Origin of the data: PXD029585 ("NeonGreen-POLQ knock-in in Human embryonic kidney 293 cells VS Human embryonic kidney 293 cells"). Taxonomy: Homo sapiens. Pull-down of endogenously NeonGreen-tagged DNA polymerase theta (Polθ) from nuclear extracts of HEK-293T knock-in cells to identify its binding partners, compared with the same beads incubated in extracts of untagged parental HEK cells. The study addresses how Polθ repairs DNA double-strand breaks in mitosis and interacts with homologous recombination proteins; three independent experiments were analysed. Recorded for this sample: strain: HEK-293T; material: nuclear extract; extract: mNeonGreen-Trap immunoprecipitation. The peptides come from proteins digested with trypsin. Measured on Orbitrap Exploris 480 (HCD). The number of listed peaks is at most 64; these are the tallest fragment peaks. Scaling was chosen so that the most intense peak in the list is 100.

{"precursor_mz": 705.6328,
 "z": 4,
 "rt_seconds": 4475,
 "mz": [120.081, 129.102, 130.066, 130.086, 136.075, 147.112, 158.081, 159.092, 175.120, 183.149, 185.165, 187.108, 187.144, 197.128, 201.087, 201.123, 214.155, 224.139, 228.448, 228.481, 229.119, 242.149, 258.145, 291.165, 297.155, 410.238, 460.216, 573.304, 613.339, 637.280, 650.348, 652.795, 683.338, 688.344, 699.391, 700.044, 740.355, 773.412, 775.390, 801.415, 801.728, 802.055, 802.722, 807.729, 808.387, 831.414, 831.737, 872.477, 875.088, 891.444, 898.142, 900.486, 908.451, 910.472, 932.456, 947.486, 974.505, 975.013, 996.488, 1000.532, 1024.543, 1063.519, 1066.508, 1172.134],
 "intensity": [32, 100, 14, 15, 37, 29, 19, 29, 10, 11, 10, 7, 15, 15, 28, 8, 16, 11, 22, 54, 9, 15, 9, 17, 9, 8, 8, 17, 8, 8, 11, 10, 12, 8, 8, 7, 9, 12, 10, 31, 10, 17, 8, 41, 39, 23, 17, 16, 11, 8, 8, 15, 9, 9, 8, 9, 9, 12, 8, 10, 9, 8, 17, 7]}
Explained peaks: 129.102 (y1-H2O+); 130.086 (y1-NH3+); 147.112 (y1+); 159.092 (imm. W); 258.145 (y2-NH3+); 699.391 (b6+); 773.412 (y6+); 872.477 (y7+); 910.472 (b15++); 974.505 (b16++); 975.013 (b16++ iso1); 1000.532 (y8+)
Peptide call: KLLESQIKQLEHGWEQVEQQIQK
Assignment confidence: tentative
Measured neutral mass: 2818.502 Da